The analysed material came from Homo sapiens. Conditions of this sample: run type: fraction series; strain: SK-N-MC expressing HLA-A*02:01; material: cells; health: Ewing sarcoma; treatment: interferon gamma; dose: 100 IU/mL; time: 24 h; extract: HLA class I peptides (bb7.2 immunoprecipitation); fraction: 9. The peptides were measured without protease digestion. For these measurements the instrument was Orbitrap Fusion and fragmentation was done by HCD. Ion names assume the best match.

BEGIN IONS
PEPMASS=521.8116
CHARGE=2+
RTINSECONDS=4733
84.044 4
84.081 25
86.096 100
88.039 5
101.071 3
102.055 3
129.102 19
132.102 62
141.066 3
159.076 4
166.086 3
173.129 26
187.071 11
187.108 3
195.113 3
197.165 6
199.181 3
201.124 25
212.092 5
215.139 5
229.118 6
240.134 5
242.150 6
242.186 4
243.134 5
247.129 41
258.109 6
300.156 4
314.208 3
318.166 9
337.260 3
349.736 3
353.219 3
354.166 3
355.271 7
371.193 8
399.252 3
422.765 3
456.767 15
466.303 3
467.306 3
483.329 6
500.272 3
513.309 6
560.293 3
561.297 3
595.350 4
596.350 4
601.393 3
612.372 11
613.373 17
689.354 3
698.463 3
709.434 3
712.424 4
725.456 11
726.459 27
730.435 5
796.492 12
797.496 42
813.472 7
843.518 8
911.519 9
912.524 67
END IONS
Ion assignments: 84.04 -> imm E-H2O; 84.08 -> imm K-NH3; 86.10 -> imm L/I; 88.04 -> imm D; 101.07 -> imm Q; 102.06 -> imm E; 132.10 -> y1; 159.08 -> AD-CO internal; 187.07 -> AD internal; 215.14 -> EI-CO internal; 229.12 -> y2-H2O; 242.15 -> LQ internal; 242.19 -> b2; 243.13 -> EI internal; 247.13 -> y2; 258.11 -> QE internal; 300.16 -> y3-H2O; 318.17 -> y3; 337.26 -> b3-H2O; 355.27 -> b3; 371.19 -> LQE internal; 466.30 -> b4-NH3; 483.33 -> b4; 560.29 -> y5; 595.35 -> b5-NH3; 612.37 -> b5; 725.46 -> b6; 796.49 -> b7; 911.52 -> b8
Matches:
1. KLLQEIADL (99%)
Elemental formula: C47H83N11O15
Calculated monoisotopic mass: 1041.6070 Da
Source protein: Janus kinase and microtubule-interacting protein 2 (JAKMIP2, Q96AA8)
Protein positions: 151-159
Protein's organism: Homo sapiens
Observed mass: 1041.609 Da
Probable co-eluting peptide: SLLEEKLVL/2 at m/z 522.32, with 201.12 -> b2; 314.21 -> b3; 601.39 -> y5; 730.44 -> y6; 813.47 -> b7; 843.52 -> y7